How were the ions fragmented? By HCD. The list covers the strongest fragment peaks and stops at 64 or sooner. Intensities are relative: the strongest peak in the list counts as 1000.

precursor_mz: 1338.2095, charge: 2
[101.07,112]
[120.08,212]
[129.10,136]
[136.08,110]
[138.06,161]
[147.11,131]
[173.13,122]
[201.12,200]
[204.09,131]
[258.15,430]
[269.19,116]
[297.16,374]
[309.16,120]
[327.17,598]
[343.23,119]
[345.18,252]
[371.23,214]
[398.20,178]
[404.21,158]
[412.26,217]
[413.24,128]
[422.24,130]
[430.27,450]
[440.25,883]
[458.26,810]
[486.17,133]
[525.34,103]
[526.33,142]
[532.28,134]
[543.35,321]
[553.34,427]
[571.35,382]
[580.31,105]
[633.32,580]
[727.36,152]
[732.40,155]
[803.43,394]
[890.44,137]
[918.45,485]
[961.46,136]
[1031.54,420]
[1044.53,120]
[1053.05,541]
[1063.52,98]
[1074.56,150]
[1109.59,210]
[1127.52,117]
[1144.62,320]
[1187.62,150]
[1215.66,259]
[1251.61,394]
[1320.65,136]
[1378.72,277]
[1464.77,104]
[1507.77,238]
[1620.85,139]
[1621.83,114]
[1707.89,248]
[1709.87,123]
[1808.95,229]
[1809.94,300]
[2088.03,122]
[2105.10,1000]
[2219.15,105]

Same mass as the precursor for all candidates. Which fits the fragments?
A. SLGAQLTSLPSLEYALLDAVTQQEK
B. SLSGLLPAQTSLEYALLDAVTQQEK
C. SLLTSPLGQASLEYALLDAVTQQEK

B = SLSGLLPAQTSLEYALLDAVTQQEK. b and y ions matched: 17 for A, 22 for B and 15 for C.

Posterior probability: 99%
Fragment ions:
  2105.10 y19+
  440.25 b5-H2O+
  458.26 b5+
  327.17 b4-H2O+
  633.32 y5+
  1053.05 y19++
  918.45 y8+
  430.27 a5+
  258.15 y2-H2O+
  553.34 b6-H2O+
  1031.54 y9+
  803.43 y7+
  571.35 b6+
  297.16 internal PAQ
  543.35 a6+
  1144.62 y10+
  1378.72 y12+
  1215.66 y11+
  345.18 b4+
  1707.89 y15+
  1507.77 y13+
  1808.95 y16+
  371.23 internal LSGL
  1109.59 y20++
  201.12 b2+
  398.20 internal PAQT
  404.21 y3+
  732.40 y6+
  1620.85 y14+
  129.10 y1-H2O+
  532.28 y4+
  147.11 y1+
  413.24 internal ALLD
  173.13 a2+
  2088.03 y19-NH3+
  1044.53 y19-NH3++
  101.07 Q immonium
  136.08 Y immonium